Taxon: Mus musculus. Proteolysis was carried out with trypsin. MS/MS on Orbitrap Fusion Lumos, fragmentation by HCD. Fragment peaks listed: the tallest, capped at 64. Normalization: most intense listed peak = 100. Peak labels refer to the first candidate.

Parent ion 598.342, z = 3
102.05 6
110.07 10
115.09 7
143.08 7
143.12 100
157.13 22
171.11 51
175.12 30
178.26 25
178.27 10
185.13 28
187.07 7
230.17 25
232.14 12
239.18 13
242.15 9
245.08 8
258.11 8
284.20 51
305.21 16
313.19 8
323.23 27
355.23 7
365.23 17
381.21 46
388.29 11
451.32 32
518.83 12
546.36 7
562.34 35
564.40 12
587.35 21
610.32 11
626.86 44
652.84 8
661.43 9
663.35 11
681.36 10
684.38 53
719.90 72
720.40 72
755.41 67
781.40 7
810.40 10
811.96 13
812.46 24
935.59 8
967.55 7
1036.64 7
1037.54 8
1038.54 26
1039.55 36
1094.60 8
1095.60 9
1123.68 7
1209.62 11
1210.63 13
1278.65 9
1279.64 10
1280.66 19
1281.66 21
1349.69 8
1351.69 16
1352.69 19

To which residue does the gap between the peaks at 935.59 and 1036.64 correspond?
With a residue mass of 101.05, threonine (T) matches the gap of 101.05.

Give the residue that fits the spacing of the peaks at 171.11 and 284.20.
A difference of 113.09 is observed; it matches leucine or isoleucine (L/I), residue mass 113.08.

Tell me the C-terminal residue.
Arginine [R].

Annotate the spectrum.
175.12 (y1+), 935.59 (y6+), 1036.64 (y7+), 518.83 (y7++), 1123.68 (y8+), 562.34 (y8++), 626.86 (y9++), 684.38 (y10++), 719.90 (y11++), 755.41 (y12++), 811.96 (y13++), 171.11 (b2+), 284.20 (b3+), 355.23 (b4+), 661.43 (y3-NH3+), 143.12 (a2+), 115.09 (int AA-CO), 143.08 (int AA), 157.13 (int LA-CO), 185.13 (int LA), 187.07 (int AD), 245.08 (int DE), 258.11 (int AAD), 102.05 (imm. E), 305.21 (cleaved tag), 720.40 (y11++ M+1), 812.46 (y13++ M+1)

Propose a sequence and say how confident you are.
GILAADESTGSIAK[+304.2071]R
Estimated probability: 99%
Could also be: none found

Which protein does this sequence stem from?
Fructose-bisphosphate aldolase A (Aldoa, P05064), residues 29 to 43; number of other genes with the same peptide: 1.

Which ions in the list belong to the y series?
y1, y6, y7, y8, y9, y10, y11, y12 and y13.

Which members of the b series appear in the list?
b2, b3 and b4.

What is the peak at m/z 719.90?
The peak at m/z 719.90 is assigned to y11++, which represents the last 11 residues (ADESTGSIAKR), charge 2+.